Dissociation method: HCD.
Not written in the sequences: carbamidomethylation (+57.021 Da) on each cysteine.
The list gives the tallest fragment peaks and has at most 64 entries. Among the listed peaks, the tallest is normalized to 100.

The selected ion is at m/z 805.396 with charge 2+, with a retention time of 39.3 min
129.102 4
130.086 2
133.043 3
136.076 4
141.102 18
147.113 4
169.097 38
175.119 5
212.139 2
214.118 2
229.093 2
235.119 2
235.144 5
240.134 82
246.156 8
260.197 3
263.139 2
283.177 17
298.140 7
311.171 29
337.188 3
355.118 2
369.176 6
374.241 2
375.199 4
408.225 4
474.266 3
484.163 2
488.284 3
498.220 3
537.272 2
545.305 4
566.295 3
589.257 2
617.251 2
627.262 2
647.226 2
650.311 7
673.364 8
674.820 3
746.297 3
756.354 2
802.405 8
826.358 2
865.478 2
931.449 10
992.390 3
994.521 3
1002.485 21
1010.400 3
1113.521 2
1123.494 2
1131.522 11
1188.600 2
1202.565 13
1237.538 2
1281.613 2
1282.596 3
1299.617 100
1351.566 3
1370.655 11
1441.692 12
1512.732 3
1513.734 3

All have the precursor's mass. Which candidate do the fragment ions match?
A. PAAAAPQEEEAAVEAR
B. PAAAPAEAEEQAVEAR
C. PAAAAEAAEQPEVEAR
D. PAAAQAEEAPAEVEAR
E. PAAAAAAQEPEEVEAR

B, namely PAAAPAEAEEQAVEAR. Per candidate, the matched b and y ions number 14 for A, 20 for B, 12 for C, 12 for D and 12 for E.

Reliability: confident
Identified fragments: 175.119 -> y1 | 246.156 -> y2 | 375.199 -> y3 | 474.266 -> y4 | 545.305 -> y5 | 673.364 -> y6 | 802.405 -> y7 | 931.449 -> y8 | 1002.485 -> y9 | 1131.522 -> y10 | 1202.565 -> y11 | 1299.617 -> y12 | 650.311 -> y12++ | 1370.655 -> y13 | 1441.692 -> y14 | 1512.732 -> y15 | 169.097 -> b2 | 240.134 -> b3 | 311.171 -> b4 | 408.225 -> b5 | 1113.521 -> y10-H2O | 1281.613 -> y12-H2O | 1282.596 -> y12-NH3 | 141.102 -> a2 | 212.139 -> a3 | 283.177 -> a4 | 214.118 -> internal AAA | 298.140 -> internal PAE | 369.176 -> internal APAE | 498.220 -> internal PAEAE | 627.262 -> internal PAEAEE | 1513.734 -> y15 iso1